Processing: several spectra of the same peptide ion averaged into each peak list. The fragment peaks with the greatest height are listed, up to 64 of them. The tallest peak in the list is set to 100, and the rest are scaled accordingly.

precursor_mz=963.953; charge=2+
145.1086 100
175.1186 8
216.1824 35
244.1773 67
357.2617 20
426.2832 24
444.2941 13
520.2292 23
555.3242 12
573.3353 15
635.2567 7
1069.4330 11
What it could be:
1. (itraq4)-VISELGDSAFEDQC(cam)GR 0.99
Mods: an iTRAQ 4-plex tag on the N-terminus and carbamidomethylation on C14
Elemental formula: C77[13C]3H127N22[15N]O30S
Matched intensity: 100%
Bonds covered: 8 of 15
Protein: Beta carbonic anhydrase 1, chloroplastic (BCA1, P27140)
Location: 264-279
Organism: Arabidopsis thaliana
Order not shown by the fragments: L5-D7, S8-E11, Q13-G15
Assigned peaks: 145.11 (tag ion) | 175.12 (y1) | 216.18 (a1) | 244.18 (b1) | 357.26 (b2) | 426.28 (b3-H2O) | 444.29 (b3) | 520.23 (y4) | 555.32 (b4-H2O) | 573.34 (b4) | 635.26 (y5) | 1069.43 (y9)

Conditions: Source species: Arabidopsis thaliana. MS2 fragmentation method: HCD.